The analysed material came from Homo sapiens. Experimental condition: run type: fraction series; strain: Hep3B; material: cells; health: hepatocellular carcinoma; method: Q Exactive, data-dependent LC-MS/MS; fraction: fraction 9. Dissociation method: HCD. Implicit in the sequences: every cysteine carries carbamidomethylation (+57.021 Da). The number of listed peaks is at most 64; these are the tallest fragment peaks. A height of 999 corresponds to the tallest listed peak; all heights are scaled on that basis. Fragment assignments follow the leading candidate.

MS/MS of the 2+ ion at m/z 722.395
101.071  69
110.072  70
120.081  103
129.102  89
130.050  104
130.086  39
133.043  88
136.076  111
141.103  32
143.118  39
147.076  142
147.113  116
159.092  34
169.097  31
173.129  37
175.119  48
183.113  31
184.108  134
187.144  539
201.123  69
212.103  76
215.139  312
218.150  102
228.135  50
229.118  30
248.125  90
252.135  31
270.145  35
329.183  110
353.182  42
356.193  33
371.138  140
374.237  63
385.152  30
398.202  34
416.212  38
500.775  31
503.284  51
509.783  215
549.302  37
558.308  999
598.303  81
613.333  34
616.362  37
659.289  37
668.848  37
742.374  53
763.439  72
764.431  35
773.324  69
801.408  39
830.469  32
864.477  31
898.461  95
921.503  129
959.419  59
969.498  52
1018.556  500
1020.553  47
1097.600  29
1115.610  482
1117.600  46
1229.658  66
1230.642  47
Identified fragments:
147.113,y1 +K
218.150,y2 +A
374.237,y4 +GV
503.284,y5 +E
616.362,y6 +L
763.439,y7 +F
864.477,y8 +T
921.503,y9 +G
1018.556,y10 +P
509.783,y10++
1115.610,y11 +P
558.308,y11++
1229.658,y12 +N
215.139,b2 +TL
329.183,b3 +N
129.102,y1-H2O
130.086,y1-NH3
201.123,y2-NH3
500.775,y10-H2O++
1097.600,y11-H2O
549.302,y11-H2O++
187.144,a2
184.108,NP-CO internal
212.103,NP internal
228.135,LN internal
252.135,PPG internal
353.182,PPGT internal
613.333,PPGTFL internal
120.081,immonium F
Rank 1: TLNPPGTFLEGVAK
How sure: firm
Formula: C66H106N16O20; Calculated monoisotopic mass: 1442.7769 Da; Matched intensity: 70%; Backbone bonds with an ion: 11 of 13; Source protein: NADH dehydrogenase [ubiquinone] 1 alpha subcomplex subunit 11 (NDUFA11, Q86Y39); Location: 42-55; Taxon: Homo sapiens; Measured neutral mass: 1442.775 Da